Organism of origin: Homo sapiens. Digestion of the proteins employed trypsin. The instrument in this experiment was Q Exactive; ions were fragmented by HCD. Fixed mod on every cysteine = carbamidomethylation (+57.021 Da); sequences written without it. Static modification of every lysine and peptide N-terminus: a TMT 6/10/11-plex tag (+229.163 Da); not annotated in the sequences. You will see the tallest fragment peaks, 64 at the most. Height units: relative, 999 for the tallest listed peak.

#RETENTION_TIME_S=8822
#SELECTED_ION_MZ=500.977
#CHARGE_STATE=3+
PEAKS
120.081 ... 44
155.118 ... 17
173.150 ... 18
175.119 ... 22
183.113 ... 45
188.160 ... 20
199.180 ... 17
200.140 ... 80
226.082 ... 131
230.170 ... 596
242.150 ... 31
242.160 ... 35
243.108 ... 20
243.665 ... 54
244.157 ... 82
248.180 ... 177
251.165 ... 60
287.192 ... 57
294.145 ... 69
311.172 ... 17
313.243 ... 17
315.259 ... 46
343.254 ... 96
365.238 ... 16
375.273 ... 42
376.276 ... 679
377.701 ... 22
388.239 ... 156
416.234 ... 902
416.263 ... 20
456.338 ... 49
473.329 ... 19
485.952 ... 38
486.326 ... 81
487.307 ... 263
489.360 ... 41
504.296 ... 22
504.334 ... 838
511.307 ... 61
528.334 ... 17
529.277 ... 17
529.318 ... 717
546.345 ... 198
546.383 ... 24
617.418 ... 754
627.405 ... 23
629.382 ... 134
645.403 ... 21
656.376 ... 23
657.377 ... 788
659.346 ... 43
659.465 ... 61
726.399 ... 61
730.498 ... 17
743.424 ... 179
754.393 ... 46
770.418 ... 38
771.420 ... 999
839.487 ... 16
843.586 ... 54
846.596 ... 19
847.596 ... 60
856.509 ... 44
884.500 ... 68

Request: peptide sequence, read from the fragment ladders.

Neutral mass 1499.909 Da (precursor m/z 500.977, 3+).

y ladder (C-terminus first), start = water + proton (19.018):
y1 376.276: +357.258 = K(+229.16)
y2 504.334: +128.058 = Q
y3 617.418: +113.084 = L/I
y4 730.498: +113.080 = L/I
End of the y ladder to MH+: 770.42 = a gap, left open

b ions read from the N-terminal end; the starting point is a proton (1.007):
b1 287.192: +286.185 = G with the terminal +229.16
b2 416.234: +129.042 = E
b3 529.318: +113.084 = L/I
b4 657.377: +128.059 = Q
b5 771.420: +114.043 = N
b6 884.500: +113.080 = L/I
Gap between the last b ion and the whole peptide (MH+, less water): 598.41 = a gap, left open

It matches GEIQNILQK, which is 1499.908 Da by calculation. Caveat: nothing in these steps tells L from I.

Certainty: almost certain
Assignments:
m/z 230.170: tag ion
m/z 242.150: internal IQ
m/z 243.108: internal QN
m/z 244.157: y2-NH3++
m/z 287.192: b1
m/z 376.276: y1
m/z 388.239: a2
m/z 416.234: b2
m/z 486.326: y2-H2O
m/z 487.307: y2-NH3
m/z 504.334: y2
m/z 511.307: b3-H2O
m/z 529.318: b3
m/z 617.418: y3
m/z 629.382: a4
m/z 657.377: b4
m/z 730.498: y4
m/z 743.424: a5
m/z 754.393: b5-NH3
m/z 771.420: b5
m/z 856.509: a6
m/z 884.500: b6